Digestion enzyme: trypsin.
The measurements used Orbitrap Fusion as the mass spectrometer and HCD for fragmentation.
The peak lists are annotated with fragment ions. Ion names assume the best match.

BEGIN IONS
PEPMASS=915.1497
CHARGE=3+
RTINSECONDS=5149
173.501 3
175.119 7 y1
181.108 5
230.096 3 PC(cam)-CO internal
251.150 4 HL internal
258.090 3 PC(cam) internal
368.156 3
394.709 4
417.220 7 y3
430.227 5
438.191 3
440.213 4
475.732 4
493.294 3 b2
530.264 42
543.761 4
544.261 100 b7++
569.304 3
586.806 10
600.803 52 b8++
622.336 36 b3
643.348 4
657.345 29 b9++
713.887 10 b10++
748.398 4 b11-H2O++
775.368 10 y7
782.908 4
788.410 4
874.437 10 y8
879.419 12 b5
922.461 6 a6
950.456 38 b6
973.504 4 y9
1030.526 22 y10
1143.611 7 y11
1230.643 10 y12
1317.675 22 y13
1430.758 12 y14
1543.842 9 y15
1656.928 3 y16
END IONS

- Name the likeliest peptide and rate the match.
  (tmtpro)-STEPC(cam)AHLLISSIGVVGTAEQNR
Estimated probability: 0.99
Not ruled out: nothing close

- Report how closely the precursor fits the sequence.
  -0.8 ppm, based on a calculated m/z of 915.1504.